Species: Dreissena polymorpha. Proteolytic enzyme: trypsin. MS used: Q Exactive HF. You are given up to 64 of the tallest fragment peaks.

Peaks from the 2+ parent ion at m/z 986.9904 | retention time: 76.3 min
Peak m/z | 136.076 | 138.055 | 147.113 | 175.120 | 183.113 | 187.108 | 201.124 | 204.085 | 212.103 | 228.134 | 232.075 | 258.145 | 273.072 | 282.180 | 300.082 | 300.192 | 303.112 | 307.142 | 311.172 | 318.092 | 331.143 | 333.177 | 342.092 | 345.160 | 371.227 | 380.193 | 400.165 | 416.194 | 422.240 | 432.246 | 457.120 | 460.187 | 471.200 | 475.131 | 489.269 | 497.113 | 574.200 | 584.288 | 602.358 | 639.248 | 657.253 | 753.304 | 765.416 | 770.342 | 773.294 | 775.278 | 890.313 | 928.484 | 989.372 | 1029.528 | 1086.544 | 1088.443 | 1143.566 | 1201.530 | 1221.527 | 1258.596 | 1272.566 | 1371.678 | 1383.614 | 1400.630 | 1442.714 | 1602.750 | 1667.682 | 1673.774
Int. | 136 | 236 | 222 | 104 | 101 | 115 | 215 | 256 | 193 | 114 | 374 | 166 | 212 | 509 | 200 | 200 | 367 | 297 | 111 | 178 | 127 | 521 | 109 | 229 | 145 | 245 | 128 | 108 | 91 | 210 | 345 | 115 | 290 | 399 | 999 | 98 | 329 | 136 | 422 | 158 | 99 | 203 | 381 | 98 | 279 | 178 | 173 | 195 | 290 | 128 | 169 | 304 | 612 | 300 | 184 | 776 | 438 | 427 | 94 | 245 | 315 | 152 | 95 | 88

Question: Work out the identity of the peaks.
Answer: y1 +K 147.113, y3 +GE 333.177, y4 +V 432.246, y5 +G 489.269, y6 +I 602.358, y7 +Y 765.416, y8 +Y 928.484, y9 +T 1029.528, y10 +G 1086.544, y11 +G 1143.566, y12 +D 1258.596, y13 +I 1371.678, y14 +A 1442.714, y15 +C[Carbamidomethyl] 1602.750, y16 +A 1673.774, b2 +LS 201.124, b3 +V 300.192, b4 +A 371.227, y2-18 258.145, b2-18 183.113, b3-18 282.180, b6-18 584.288, internal SV 187.108, internal AC[Carbamidomethyl] 232.075, internal AC[Carbamidomethyl]A 303.112, internal VAC[Carbamidomethyl] 331.143, internal C[Carbamidomethyl]AI 345.160, internal AC[Carbamidomethyl]AI 416.194, internal C[Carbamidomethyl]AID 460.187, imm Y 136.076

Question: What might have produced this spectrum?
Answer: LSVAC[Carbamidomethyl]AIDGGTYYIGVGEK (confident, 99%)

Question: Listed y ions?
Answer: y1, y3, y4, y5, y6, y7, y8, y9, y10, y11, y12, y13, y14, y15 and y16.

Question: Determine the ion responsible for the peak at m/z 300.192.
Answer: m/z 300.192 = b3; the first 3 residues (LSV), charge 1+.